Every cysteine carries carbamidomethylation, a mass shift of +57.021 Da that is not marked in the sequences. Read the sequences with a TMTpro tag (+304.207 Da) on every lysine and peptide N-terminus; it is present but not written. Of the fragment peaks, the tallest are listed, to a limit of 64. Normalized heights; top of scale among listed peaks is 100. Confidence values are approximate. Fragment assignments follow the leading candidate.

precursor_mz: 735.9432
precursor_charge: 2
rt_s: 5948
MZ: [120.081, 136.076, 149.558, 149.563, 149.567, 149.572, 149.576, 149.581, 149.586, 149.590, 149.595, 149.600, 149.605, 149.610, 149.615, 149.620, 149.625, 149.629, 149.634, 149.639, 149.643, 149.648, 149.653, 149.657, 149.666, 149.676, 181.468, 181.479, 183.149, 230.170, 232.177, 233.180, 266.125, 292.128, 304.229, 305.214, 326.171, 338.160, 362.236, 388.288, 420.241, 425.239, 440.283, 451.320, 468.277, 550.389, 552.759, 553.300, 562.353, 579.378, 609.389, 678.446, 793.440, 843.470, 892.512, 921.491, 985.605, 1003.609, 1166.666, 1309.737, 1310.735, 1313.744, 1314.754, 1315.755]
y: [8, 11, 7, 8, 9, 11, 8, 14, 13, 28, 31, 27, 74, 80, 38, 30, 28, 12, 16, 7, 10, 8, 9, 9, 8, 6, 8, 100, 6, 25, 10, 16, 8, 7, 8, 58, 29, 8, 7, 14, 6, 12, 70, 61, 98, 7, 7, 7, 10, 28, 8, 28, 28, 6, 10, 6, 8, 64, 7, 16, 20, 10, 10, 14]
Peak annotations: 451.320 = y1 +K; 579.378 = y2 +Q; 678.446 = y3 +V; 1003.609 = y6 +PLD; 468.277 = b1 +Y; 793.440 = b4 +PLD; 892.512 = b5 +V; 562.353 = y2-NH3; 985.605 = y6-H2O; 440.283 = a1; 326.171 = internal PLD; 425.239 = internal PLDV; 553.300 = internal PLDVQ; 136.076 = Y immonium; 305.214 = whole tag
Peptide call: YPLDVQK (90%)
Modified residues: only the fixed ones
Elemental formula: C56[13C]14H113N11[15N]4O18
Bonds covered: 4 of 6
Residues whose order the peaks leave open: P2-D4

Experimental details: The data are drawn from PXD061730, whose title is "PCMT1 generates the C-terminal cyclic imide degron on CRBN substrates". Species in the dataset: Homo sapiens and Mus musculus. Sample details: run type: fraction series; material: hippocampus; tmt channels: wild type and Crbn knockout mice (4 each); fraction: 14. Digestion of the proteins employed trypsin. Instrument: Orbitrap Eclipse, HCD.